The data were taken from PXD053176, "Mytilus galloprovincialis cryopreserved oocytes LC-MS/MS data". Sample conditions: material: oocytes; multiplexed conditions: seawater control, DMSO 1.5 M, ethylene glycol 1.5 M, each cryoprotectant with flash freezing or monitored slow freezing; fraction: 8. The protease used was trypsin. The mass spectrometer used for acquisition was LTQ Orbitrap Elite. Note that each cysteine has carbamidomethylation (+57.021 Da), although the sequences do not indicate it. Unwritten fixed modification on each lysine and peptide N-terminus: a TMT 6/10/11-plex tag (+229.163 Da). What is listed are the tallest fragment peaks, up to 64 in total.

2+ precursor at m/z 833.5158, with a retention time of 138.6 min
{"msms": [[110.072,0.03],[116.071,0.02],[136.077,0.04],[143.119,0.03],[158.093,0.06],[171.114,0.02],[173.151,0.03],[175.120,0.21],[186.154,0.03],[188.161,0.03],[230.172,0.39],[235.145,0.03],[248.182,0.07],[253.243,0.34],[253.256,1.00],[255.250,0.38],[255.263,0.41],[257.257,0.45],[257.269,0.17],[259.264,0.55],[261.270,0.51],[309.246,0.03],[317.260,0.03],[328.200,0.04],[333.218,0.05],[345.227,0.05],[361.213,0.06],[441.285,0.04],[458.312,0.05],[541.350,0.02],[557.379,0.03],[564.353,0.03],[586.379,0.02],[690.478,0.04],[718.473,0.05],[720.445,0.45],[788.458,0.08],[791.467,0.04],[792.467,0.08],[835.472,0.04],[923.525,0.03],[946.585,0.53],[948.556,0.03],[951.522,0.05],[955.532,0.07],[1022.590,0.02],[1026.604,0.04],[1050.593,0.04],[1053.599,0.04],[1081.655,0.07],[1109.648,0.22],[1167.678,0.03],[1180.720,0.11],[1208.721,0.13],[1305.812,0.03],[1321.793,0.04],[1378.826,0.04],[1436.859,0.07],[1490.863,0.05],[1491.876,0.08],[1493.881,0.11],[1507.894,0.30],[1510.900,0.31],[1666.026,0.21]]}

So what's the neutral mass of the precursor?
1665.017 Da, the result of (m/z minus 1.00728) times 2.

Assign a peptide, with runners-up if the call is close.
MKLDYVLGLR
Confidence: 0.99
Close rivals: nothing close

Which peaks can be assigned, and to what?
{"y1 +R": 175.120, "y3 +GL": 345.227, "y4 +L": 458.312, "y5 +V": 557.379, "y6 +Y": 720.445, "y7 +D": 835.472, "y8 +L": 948.556, "y9 +K": 1305.812, "b1 +M": 361.213, "b2 +K": 718.473, "b4 +LD": 946.585, "b5 +Y": 1109.648, "b6 +V": 1208.721, "b7 +L": 1321.793, "b8 +G": 1378.826, "y1-NH3": 158.093, "y3-NH3": 328.200, "y4-NH3": 441.285, "a1": 333.218, "a2": 690.478, "a5": 1081.655, "a6": 1180.720, "p": 1666.026, "int. KLD": 586.379, "immonium Y": 136.077, "intact tag": 230.172}

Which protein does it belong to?
Small ribosomal subunit protein uS4 (MGAL_10B044863, A0A8B6H5I1), residues 91 to 100.

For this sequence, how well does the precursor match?
Calculated m/z: 833.5099; error: +7.0 ppm.

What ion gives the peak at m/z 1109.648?
You are looking at b5 at m/z 1109.648, which corresponds to the first 5 residues (MKLDY), charge 1+.